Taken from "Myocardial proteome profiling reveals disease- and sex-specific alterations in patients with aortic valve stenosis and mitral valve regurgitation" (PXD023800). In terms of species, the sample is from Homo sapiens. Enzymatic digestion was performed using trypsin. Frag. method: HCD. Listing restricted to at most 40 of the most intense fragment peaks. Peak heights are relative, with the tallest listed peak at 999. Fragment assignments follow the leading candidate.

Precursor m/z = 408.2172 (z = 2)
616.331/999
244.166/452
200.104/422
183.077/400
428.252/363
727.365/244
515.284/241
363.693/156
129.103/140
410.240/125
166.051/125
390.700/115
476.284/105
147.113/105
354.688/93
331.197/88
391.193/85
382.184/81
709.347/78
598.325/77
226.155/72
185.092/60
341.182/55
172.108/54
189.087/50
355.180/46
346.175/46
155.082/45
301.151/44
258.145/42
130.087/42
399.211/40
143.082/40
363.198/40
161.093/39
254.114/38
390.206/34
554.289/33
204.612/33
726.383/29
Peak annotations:
129.103  y1-H2O
130.087  y1-NH3
147.113  y1
161.093  int TS-CO
172.108  a2
183.077  b2-NH3
185.092  int SP
189.087  int TS
200.104  b2
226.155  y2-H2O
244.166  y2
258.145  y5++
301.151  b3
331.197  y3
363.693  y7-H2O++
399.211  prec-H2O++
410.240  y4-H2O
428.252  y4
515.284  y5
598.325  y6-H2O
616.331  y6
726.383  y7-H2O
727.365  y7-NH3
Top candidate: AQTSPSPK
Confidence: 0.99
Molecular formula: C34H58N10O13
Monoisotopic mass: 814.4185 Da
Error: +1.7 ppm
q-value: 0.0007
Organism: Homo sapiens
Measured neutral mass: 814.420 Da
Order not fixed by the main ion series: A1-Q2